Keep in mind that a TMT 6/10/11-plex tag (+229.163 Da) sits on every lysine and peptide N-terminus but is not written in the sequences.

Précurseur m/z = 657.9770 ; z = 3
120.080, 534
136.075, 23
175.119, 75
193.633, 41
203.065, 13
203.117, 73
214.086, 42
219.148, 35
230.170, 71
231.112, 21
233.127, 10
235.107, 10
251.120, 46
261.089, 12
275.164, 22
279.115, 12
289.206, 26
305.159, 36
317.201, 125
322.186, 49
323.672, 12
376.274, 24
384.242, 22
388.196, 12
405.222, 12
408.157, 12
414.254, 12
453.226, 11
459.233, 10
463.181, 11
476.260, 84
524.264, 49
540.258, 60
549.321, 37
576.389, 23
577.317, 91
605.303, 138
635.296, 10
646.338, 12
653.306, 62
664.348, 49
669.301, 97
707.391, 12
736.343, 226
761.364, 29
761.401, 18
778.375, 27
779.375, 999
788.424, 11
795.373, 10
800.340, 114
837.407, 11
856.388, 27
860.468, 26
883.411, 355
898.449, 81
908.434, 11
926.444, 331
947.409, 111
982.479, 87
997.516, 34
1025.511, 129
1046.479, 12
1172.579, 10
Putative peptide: SPYSDFVFM(ox)EAMFR
Estimated probability: 98%
Not ruled out: none close
PTMs: oxidation on M9 | Molecular formula: C88[13C]4H131N18[15N]O25S2 | Theoretical neutral mass: 1970.9109 Da | Share of listed intensity explained: 81% | From protein: NADH dehydrogenase [ubiquinone] 1 alpha subcomplex subunit 10, mitochondrial (ND-42, P91929) | Protein positions: 190-203 | Species: Drosophila melanogaster | Neutral mass: 1970.909 Da | Residues whose order the peaks leave open: none
Assigned peaks:
Imm-F 120.08
Imm-Y 136.08
y1 175.12
internal-SD 203.07
intact tag 230.17
internal-MF-CO 251.12
internal-MF 279.12
a1 289.21
y2-NH3 305.16
b1 317.20
y2 322.19
b2 414.25
y3 453.23
internal-PYSD 463.18
y4 524.26
a3 549.32
b3 577.32
y5-H2O 635.30
b4-H2O 646.34
y5 653.31
b4 664.35
y6-CH4SO 736.34
b5-H2O 761.36
b5 779.38
y6 800.34
y7-CH4SO 883.41
a6 898.45
b6-H2O 908.43
b6 926.44
y7 947.41
y8-CH4SO 982.48
a7 997.52
b7 1025.51
y8 1046.48
b8 1172.58

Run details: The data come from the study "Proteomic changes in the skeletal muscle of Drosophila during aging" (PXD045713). The sample analysed here came from Drosophila melanogaster. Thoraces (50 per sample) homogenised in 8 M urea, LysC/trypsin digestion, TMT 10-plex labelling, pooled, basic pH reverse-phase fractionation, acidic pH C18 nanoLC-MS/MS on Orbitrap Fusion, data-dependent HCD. Sample details: run type: fraction series; strain: w1118; material: thorax (skeletal muscle), male; mixed conditions: age 1 week and 8 weeks; fraction: 3. Proteins were subjected to digestion with trypsin. Spectra were recorded on Orbitrap Fusion using HCD fragmentation.